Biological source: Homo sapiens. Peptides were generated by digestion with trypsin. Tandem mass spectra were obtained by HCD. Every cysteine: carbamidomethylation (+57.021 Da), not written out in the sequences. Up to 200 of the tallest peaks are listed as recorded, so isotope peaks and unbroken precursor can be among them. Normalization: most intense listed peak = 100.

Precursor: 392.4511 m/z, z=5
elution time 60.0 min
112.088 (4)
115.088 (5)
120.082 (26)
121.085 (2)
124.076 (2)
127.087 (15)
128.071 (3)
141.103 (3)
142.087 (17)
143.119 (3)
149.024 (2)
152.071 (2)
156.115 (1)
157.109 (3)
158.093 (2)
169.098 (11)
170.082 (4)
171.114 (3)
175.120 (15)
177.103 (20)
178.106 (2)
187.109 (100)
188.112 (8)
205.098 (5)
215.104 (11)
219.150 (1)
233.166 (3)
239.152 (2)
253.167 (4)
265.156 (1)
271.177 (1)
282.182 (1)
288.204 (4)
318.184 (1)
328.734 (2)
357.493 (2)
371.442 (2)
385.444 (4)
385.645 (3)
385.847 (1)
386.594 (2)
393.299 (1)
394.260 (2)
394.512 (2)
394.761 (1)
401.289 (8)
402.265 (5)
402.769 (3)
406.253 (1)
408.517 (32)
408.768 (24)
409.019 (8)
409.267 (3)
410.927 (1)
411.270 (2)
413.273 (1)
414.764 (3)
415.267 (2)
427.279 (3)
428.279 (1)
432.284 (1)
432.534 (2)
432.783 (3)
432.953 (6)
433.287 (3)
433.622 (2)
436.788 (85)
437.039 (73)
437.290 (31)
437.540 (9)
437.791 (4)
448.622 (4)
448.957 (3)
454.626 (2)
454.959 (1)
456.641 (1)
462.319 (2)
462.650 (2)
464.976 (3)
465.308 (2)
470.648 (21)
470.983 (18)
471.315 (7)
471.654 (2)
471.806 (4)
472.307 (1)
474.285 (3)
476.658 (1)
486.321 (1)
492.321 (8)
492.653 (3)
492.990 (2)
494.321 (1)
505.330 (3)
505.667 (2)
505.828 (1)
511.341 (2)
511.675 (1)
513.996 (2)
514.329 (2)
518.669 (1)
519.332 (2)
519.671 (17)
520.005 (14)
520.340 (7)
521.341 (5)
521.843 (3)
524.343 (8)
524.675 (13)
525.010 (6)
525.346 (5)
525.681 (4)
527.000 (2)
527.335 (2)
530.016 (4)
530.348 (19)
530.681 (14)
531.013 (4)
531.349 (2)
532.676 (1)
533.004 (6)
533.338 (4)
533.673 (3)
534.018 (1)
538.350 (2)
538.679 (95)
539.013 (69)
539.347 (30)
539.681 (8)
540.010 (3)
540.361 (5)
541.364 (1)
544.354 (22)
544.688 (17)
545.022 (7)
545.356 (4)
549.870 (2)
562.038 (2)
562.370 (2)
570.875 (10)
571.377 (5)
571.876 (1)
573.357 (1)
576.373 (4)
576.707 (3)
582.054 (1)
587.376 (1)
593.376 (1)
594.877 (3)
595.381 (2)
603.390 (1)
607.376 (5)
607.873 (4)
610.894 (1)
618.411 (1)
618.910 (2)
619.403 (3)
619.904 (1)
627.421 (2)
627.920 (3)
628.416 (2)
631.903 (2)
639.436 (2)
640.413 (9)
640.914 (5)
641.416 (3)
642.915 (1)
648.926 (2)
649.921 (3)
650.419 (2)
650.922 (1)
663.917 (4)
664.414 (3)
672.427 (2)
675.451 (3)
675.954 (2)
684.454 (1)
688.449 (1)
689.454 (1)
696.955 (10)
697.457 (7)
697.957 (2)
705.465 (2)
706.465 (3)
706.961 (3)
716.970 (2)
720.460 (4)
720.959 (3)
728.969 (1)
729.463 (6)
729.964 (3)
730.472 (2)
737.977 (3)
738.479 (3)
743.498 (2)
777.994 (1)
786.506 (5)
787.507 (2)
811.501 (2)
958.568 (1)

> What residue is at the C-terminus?
It is arginine (R).

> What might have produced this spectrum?
DVLGFLRVVRFVRILR (99%)

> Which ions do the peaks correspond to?
175.120 → y1
288.204 → y2
401.289 → y3
328.734 → y5^2
402.265 → y6^2
386.594 → y9^3
544.354 → y13^3
582.054 → y14^3
215.104 → b2
157.109 → y1-H2O
158.093 → y1-NH3
271.177 → y2-NH3
540.361 → y4-NH3
639.436 → y5-NH3
786.506 → y6-NH3
471.806 → y7-NH3^2
570.875 → y9-NH3^2
648.926 → y10-NH3^2
705.465 → y11-NH3^2
187.109 → a2
318.184 → int(LGF)
474.285 → int(GFLR)
112.088 → Imm-R-NH3
120.082 → Imm-F
121.085 → Imm-F 13C
188.112 → a2 13C
402.769 → y6^2 13C
472.307 → y7-NH3^2 13C
541.364 → y4-NH3 13C
544.688 → y13^3 13C
545.022 → y13^3 13C2
545.356 → y13^3 13C3
571.377 → y9-NH3^2 13C
571.876 → y9-NH3^2 13C2
787.507 → y6-NH3 13C

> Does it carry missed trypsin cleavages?
3 found, after R7, R10 and R13.

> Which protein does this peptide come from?
Voltage-gated potassium channel KCNC1 (KCNC1, P48547), residues 305 to 320; the same sequence is also encoded elsewhere (other genes: 3).

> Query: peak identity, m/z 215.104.
For m/z 215.104, the assignment is b2: the first 2 residues (DV), charge 1+.

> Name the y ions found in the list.
y1, y2, y3, y5, y6, y9, y13 and y14.